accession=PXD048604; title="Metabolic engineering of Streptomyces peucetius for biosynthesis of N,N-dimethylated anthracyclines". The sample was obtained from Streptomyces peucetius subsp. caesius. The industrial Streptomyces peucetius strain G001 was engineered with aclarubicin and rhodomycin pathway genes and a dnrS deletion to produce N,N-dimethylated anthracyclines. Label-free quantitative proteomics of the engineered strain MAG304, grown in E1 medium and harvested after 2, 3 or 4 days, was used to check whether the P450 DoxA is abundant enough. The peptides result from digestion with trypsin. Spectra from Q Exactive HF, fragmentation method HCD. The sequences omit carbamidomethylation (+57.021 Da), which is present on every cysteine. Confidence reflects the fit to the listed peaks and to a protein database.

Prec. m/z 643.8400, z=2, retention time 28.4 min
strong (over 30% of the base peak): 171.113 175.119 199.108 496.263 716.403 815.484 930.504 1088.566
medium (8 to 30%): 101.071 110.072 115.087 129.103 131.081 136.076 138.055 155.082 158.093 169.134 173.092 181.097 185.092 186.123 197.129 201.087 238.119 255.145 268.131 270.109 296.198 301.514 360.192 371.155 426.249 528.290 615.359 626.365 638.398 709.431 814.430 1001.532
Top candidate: TPSADVTAQQLR
Confidence in the match: firm
PTMs: none
Calculated mass: 1285.6626 Da
Explained intensity: 61%
Cleavages seen: 7 of 11
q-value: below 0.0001
Fragment ions: 175.119 (y1+); 615.359 (y5+); 716.403 (y6+); 815.484 (y7+); 930.504 (y8+); 1001.532 (y9+); 1088.566 (y10+); 199.108 (b2+); 158.093 (y1-NH3+); 181.097 (b2-H2O+); 268.131 (b3-H2O+); 171.113 (a2+); 155.082 (TA-H2O internal); 173.092 (TA internal); 185.092 (PS internal); 371.155 (PSAD internal); 101.071 (immonium Q)